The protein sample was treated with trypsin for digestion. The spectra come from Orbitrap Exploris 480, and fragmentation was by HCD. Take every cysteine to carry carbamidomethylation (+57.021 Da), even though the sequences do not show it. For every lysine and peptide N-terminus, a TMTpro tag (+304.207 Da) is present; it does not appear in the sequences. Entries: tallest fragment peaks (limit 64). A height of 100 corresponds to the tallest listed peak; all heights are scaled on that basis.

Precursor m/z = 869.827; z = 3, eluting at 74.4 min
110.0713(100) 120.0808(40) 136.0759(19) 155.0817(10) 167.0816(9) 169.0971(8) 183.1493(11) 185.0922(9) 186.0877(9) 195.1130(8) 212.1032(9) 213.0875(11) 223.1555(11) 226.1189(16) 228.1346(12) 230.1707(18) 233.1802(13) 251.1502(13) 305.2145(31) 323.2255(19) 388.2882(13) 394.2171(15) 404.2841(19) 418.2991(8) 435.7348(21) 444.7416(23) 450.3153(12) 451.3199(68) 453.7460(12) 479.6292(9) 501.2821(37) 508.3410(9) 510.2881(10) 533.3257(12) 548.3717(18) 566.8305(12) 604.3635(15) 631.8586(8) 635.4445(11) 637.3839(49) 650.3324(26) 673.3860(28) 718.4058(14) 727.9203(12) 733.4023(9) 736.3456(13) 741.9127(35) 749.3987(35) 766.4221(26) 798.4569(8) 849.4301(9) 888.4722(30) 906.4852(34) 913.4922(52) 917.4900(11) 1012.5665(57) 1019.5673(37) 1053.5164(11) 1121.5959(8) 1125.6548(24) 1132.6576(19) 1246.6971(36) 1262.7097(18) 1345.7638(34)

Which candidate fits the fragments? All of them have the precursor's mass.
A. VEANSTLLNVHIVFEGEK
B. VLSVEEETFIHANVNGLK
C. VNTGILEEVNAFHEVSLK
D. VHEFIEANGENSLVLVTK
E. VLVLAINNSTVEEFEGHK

VEANSTLLNVHIVFEGEK, candidate A.

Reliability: firm
Fragment matches: 110.0713 (imm H); 451.3199 (y1+); 1012.5665 (y6+); 913.4922 (y5+); 637.3839 (y3+); 120.0808 (imm F); 1019.5673 (b7+); 1246.6971 (b9+); 741.9127 (b11++); 749.3987 (y4-NH3+); 906.4852 (b6+); 1345.7638 (b10+); 305.2145 (tag ion); 888.4722 (b6-H2O+); 766.4221 (y4+); 1125.6548 (y7+); 1132.6576 (b8+); 404.2841 (b1+); 1262.7097 (y8+); 604.3635 (b3+); 718.4058 (b4+); 251.1502 (internal HI); 228.1346 (internal LN); 533.3257 (b2+); 223.1555 (internal HI-CO); 733.4023 (b11-NH3++); 186.0877 (internal AN); 798.4569 (b12++); 631.8586 (y8++)